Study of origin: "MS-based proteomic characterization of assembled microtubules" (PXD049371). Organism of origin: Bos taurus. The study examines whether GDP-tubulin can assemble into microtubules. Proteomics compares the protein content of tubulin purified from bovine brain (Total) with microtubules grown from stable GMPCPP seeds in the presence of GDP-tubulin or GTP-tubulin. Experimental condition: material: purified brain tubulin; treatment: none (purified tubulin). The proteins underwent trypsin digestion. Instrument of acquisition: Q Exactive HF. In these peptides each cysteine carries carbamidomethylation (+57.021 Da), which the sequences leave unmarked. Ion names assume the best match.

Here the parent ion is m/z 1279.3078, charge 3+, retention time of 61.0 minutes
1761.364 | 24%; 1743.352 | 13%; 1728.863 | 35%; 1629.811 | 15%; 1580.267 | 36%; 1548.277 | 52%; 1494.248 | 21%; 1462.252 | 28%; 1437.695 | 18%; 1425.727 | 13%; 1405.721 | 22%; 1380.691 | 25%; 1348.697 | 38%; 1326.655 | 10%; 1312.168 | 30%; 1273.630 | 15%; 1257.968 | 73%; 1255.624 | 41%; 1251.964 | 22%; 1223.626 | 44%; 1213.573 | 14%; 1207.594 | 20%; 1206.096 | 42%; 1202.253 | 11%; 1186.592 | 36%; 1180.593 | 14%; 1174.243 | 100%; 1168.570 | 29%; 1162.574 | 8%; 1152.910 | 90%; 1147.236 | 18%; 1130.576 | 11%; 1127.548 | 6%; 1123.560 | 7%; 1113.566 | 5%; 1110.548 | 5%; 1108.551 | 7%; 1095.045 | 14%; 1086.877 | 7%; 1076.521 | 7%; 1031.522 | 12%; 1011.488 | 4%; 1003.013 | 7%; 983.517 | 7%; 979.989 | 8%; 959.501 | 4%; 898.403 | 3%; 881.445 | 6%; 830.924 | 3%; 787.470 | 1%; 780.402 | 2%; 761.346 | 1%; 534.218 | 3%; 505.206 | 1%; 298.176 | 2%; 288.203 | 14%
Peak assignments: 288.203 = y2 +LR | 983.517 = y9 | 1130.576 = y10 +F | 780.402 = y13++ +CLR | 830.924 = y14++ +T | 881.445 = y15++ +T | 959.501 = y17++ +GV | 1003.013 = y18++ +S | 1162.574 = y21++ +ATM[+15.9949] | 1206.096 = y22++ +S | 1255.624 = y23++ +V | 1312.168 = y24++ +L | 1380.691 = y25++ +H | 1437.695 = y26++ +N | 1494.248 = y27++ +L | 1580.267 = y29++ +GD | 1174.243 = y32+++ +PTY | 1076.521 = b10 | 1213.573 = b11 +H | 1326.655 = b12 +L | 1425.727 = b13 +V | 1113.566 = y10-NH3 | 1223.626 = y23-CH4SO++ | 1348.697 = y25-CH4SO++ | 1462.252 = y27-CH4SO++ | 1548.277 = y29-CH4SO++ | 298.176 = b3-H2O | 1257.968 = precursor-CH4SO+++ | 1273.630 = precursor-NH3+++ | 534.218 = int(PTYGD)
Leading candidate: LTTPTYGDLNHLVSATM[+15.9949]SGVTTCLRFPGQLNADLR
Est. probability: 0.90
Modified residues: oxidation on M17
Precursor error: -0.4 ppm
Explained intensity: 61%